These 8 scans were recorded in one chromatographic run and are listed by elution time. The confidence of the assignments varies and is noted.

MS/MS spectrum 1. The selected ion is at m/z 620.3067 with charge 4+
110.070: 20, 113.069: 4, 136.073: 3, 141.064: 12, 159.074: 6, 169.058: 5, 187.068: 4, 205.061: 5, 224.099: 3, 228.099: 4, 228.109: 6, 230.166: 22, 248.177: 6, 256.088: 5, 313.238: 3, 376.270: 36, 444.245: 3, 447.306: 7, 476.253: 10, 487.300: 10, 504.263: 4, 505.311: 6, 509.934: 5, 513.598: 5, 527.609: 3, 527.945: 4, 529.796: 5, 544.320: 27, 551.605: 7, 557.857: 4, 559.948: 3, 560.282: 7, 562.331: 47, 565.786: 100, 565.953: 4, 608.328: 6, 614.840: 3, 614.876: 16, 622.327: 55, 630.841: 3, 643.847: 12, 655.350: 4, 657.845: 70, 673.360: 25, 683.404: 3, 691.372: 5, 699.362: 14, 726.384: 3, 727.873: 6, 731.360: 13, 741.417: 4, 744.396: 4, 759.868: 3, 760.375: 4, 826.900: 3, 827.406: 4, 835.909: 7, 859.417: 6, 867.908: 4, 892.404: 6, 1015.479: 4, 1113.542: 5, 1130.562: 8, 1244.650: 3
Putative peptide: no peptide assigned

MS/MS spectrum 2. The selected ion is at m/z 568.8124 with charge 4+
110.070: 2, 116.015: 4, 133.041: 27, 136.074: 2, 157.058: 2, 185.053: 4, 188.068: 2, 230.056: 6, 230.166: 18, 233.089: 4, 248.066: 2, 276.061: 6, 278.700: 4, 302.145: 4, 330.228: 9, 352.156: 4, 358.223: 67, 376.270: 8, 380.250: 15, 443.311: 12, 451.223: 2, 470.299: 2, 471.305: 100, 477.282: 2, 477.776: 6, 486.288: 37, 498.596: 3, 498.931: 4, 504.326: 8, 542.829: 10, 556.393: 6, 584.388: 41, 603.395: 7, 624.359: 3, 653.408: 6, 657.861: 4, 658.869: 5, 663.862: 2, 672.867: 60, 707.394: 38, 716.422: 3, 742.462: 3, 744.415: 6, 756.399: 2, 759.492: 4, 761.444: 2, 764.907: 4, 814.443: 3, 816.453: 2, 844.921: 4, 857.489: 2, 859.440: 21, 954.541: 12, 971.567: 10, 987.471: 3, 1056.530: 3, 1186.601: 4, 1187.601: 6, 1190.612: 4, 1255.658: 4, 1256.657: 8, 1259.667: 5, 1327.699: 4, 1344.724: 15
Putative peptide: [TMT6plex]-QLIC[Carbamidomethyl]DPS[Dehydrated]YIPDRVQK[TMT6plex], probability 90%
Modifications: a TMT 6/10/11-plex tag on the N-terminus, carbamidomethylation on C4, dehydration on S7 and a TMT 6/10/11-plex tag on K15
Bond coverage: 13 of 14
Peak assignments: imm. C(cam) = 133.041, imm. Y = 136.074, intact tag = 230.166, int(S[Dehydrated]Y) = 233.089, int(C[Carbamidomethyl]D-CO) = 248.066, int(C[Carbamidomethyl]D) = 276.061, a1+ = 330.228, b1+ = 358.223, y1+ = 376.270, y4++ = 380.250, a2+ = 443.311, b2+ = 471.305, y6-H2O++ = 477.282, y6-NH3++ = 477.776, y6++ = 486.288, y2+ = 504.326, y7++ = 542.829, a3+ = 556.393, b3+ = 584.388, y3+ = 603.395, y8++ = 624.359, y9++ = 658.869, y10++ = 707.394, a4+ = 716.422, y4-NH3+ = 742.462, b4+ = 744.415, y11-NH3++ = 756.399, y4+ = 759.492, y11++ = 764.907, y12++ = 844.921, y5-NH3+ = 857.489, b5+ = 859.440, y6-NH3+ = 954.541, y6+ = 971.567

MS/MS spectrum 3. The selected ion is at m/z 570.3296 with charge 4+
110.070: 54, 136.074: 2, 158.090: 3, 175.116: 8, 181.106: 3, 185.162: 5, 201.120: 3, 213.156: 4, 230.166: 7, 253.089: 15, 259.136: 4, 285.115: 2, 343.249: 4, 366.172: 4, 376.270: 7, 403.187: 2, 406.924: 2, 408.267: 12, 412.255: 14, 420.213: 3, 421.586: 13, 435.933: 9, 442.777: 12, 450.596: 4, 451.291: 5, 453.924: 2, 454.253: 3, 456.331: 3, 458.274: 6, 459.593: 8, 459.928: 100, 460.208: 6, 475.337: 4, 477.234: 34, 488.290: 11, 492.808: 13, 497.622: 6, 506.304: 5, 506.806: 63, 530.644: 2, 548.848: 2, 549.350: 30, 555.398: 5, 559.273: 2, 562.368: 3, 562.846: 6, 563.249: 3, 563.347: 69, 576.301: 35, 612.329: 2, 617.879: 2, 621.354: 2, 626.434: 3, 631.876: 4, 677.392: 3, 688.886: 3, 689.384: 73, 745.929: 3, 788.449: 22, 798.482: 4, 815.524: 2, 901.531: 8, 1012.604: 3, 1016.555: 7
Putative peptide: unassigned

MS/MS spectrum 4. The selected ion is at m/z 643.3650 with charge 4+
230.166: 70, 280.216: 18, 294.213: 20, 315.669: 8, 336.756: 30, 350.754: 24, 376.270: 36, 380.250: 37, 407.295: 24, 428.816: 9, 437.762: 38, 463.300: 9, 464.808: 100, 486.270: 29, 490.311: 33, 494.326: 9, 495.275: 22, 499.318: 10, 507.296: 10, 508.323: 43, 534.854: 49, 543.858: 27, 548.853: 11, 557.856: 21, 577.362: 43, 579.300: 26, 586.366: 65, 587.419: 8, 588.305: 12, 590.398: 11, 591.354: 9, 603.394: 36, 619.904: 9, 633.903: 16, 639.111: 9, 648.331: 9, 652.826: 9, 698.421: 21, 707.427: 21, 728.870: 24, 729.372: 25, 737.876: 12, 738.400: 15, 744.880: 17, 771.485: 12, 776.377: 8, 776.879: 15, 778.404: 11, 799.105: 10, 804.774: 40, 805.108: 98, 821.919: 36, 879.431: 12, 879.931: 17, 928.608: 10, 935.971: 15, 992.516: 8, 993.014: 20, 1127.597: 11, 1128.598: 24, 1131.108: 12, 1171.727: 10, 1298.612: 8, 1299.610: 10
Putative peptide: [TMT6plex]-K[TMT6plex]ILDS[Dehydrated]VGIEADDDRLNK[TMT6plex], probability 25%; [TMT6plex]-K[TMT6plex]ILDSVGIEAD[Dehydrated]DDRLNK[TMT6plex], probability 10%; [TMT6plex]-K[TMT6plex]ILDSVGIEADD[Dehydrated]DRLNK[TMT6plex], probability 10%
The peaks do not settle the modification site.
Peak assignments, assuming the first: intact tag = 230.166, b1++ = 294.213, b2++ = 350.754, y1+ = 376.270, y4++ = 380.250, b3++ = 407.295, y5++ = 437.762, b4++ = 464.808, y6-H2O++ = 486.270, y2+ = 490.311, y6++ = 495.275, b5++ = 499.318, b6++ = 548.853, b7++ = 577.362, y8-H2O++ = 579.300, y3-NH3+ = 586.366, b1+ = 587.419, y8++ = 588.305, y3+ = 603.394, b8++ = 633.903, precursor-NH3++++ = 639.111, y9++ = 652.826, b9++ = 698.421, y11-H2O++ = 728.870, y11-H2O++ isotope = 729.372, y11++ = 737.876, y12-H2O++ = 778.404, y13++ = 821.919, y14++ = 879.431, y14++ isotope = 879.931, b4+ = 928.608, y15++ = 935.971, y16++ = 992.516

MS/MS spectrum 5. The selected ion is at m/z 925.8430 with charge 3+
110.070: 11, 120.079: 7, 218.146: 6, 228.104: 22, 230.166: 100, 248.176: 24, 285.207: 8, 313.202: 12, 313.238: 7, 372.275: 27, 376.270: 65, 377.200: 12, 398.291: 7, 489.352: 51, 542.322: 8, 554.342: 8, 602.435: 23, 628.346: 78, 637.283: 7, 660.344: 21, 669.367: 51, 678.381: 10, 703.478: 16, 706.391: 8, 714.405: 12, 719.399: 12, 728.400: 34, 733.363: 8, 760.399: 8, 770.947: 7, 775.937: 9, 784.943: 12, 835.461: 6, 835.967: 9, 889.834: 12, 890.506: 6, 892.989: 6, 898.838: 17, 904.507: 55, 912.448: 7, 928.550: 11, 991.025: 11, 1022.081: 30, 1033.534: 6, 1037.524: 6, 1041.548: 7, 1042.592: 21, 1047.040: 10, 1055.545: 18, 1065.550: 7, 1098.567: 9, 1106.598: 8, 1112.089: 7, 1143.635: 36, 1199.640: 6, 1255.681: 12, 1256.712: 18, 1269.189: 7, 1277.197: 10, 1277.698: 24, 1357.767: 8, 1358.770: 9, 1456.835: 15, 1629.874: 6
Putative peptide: [TMT6plex]-M[Oxidation]IQDGK[TMT6plex]GDVTITND[Dehydrated]GATILK[TMT6plex], probability 85%
Modifications: a TMT 6/10/11-plex tag on the N-terminus, oxidation on M1, a TMT 6/10/11-plex tag on K6, dehydration on D14 and a TMT 6/10/11-plex tag on K20
Bond coverage: 12 of 19
Peak assignments: intact tag = 230.166, y1+ = 376.270, b1+ = 377.200, y2+ = 489.352, b3-CH4SO+ = 554.342, y3+ = 602.435, b8++ = 660.344, b4-CH4SO+ = 669.367, y4+ = 703.478, b4+ = 733.363, b10++ = 760.399, precursor-CH4SO+++ = 904.507, y7+ = 928.550, y16++ = 1022.081, y8+ = 1042.592, y9+ = 1143.635, b8-CH4SO+ = 1255.681, y10+ = 1256.712, y11+ = 1357.767, y11+ isotope = 1358.770, y12+ = 1456.835

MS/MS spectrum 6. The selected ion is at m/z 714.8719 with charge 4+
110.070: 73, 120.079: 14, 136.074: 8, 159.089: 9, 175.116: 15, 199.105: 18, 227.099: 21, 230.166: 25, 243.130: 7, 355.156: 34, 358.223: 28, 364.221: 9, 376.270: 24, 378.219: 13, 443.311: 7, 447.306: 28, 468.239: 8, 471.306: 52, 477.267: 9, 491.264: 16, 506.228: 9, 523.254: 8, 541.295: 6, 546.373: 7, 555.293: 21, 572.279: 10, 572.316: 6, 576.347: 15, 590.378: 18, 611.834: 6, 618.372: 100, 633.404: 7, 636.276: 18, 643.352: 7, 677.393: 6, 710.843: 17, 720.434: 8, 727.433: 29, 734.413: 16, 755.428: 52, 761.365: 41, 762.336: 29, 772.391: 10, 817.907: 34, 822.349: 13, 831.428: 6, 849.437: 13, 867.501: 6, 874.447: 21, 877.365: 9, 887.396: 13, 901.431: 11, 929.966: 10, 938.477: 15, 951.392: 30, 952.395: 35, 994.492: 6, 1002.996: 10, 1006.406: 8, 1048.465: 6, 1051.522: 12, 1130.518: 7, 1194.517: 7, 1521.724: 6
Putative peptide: [TMT6plex]-QLFHPEQLITGK[TMT6plex]EDAAN[Ammonia-loss]NYAR, probability 65%; [TMT6plex]-QLFHPEQLITGK[TMT6plex]EDAANN[Ammonia-loss]YAR, probability 10%
The peaks do not settle the modification site.
Peak assignments, assuming the first: imm. H = 110.070, imm. F = 120.079, imm. Y = 136.074, y1+ = 175.116, int(PE-CO) = 199.105, int(PE) = 227.099, intact tag = 230.166, int(PEQ) = 355.156, b1+ = 358.223, b4++ = 378.219, a2+ = 443.311, int(PEQL) = 468.239, b2+ = 471.306, b6++ = 491.264, y4-NH3+ = 506.228, y4+ = 523.254, b7++ = 555.293, a3+ = 590.378, b8++ = 611.834, b3+ = 618.372, y11++ = 710.843, a4+ = 727.433, b4+ = 755.428, y12++ = 761.365, y7+ = 762.336, y13++ = 817.907, y14++ = 874.447, y8+ = 877.365, y15-NH3++ = 929.966, y15++ = 938.477, y16-NH3++ = 994.492, y16++ = 1002.996, y9+ = 1006.406, y17++ = 1051.522, y12+ = 1521.724

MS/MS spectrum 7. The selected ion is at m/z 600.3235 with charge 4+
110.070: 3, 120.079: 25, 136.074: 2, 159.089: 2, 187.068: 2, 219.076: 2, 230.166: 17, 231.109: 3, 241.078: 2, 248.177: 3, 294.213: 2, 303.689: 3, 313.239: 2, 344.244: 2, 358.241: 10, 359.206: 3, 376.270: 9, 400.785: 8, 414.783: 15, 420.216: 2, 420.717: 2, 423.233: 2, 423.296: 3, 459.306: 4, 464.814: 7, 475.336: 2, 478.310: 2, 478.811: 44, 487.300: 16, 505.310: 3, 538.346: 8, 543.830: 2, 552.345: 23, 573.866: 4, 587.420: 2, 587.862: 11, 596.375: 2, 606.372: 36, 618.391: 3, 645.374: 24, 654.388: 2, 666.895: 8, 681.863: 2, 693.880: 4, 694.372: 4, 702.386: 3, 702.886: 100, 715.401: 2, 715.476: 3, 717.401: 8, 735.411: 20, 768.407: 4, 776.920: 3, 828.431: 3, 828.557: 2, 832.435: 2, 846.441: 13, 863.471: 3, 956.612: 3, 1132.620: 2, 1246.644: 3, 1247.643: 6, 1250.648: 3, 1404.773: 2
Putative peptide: [TMT6plex]-K[TMT6plex]QIQFADDMQEFT[Dehydrated]K[TMT6plex], probability 90%
Modifications: a TMT 6/10/11-plex tag on the N-terminus, a TMT 6/10/11-plex tag on K1, dehydration on T13 and a TMT 6/10/11-plex tag on K14
Bond coverage: 13 of 13
Peak assignments: imm. F = 120.079, int(AD) = 187.068, intact tag = 230.166, int(FT[Dehydrated]) = 231.109, b1++ = 294.213, y3++ = 303.689, b2++ = 358.241, y4-H2O++ = 359.206, y1+ = 376.270, b3++ = 414.783, y5-H2O++ = 423.233, y2+ = 459.306, b4++ = 478.811, b5-NH3++ = 543.830, b5++ = 552.345, b1+ = 587.420, b6++ = 587.862, y3+ = 606.372, b7++ = 645.374, b8-H2O++ = 693.880, b8-NH3++ = 694.372, b8++ = 702.886, b2+ = 715.476, y4-H2O+ = 717.401, y4+ = 735.411, b9++ = 768.407, b3+ = 828.557, b10++ = 832.435, y5-NH3+ = 846.441, y5+ = 863.471, b4+ = 956.612, b8+ = 1404.773

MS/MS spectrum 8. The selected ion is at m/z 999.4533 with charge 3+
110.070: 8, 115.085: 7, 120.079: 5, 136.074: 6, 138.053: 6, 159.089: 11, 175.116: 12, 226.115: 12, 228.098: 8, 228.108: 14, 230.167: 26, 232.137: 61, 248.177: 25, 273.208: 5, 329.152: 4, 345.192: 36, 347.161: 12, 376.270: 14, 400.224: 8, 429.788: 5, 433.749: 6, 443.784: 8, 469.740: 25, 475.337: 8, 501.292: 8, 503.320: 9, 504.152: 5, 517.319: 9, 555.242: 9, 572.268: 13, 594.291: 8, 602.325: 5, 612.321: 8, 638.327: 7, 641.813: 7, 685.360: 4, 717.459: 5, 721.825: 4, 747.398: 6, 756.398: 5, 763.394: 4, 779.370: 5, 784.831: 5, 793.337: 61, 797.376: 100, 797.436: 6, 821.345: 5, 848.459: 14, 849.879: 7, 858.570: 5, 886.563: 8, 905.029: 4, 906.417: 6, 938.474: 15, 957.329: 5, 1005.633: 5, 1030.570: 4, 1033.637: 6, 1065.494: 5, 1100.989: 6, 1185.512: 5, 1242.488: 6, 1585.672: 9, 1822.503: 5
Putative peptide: [TMT6plex]-N[Deamidated]RQPPDSGPMC[Carbamidomethyl]DLLWSDPQPQN[Deamidated]GR, probability 90%
Modifications: a TMT 6/10/11-plex tag on the N-terminus, deamidation on N1, carbamidomethylation on C11 and deamidation on N22
Bond coverage: 11 of 23
Peak assignments: imm. W = 159.089, y1+ = 175.116, int(QP) = 226.115, intact tag = 230.167, y2+ = 232.137, y3-H2O+ = 329.152, b1+ = 345.192, y3+ = 347.161, b6++ = 469.740, b2+ = 501.292, int(PMC[Carbamidomethyl]D) = 504.152, y5-NH3+ = 555.242, y5+ = 572.268, b3-NH3+ = 612.321, b12-NH3++ = 784.831, b12++ = 793.337, y7+ = 797.376, b13++ = 849.879, b14++ = 906.417, b6+ = 938.474, b8-NH3+ = 1065.494, y10+ = 1185.512, b12+ = 1585.672

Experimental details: Sample species: Mus musculus. Sample conditions: run type: fraction series; material: striatum; mixed conditions: vehicle + L-dopa and sitagliptin + L-dopa; fraction: fraction 05. The proteins had been digested by trypsin. Fragmentation was carried out by HCD, with Orbitrap Exploris 240 as the instrument.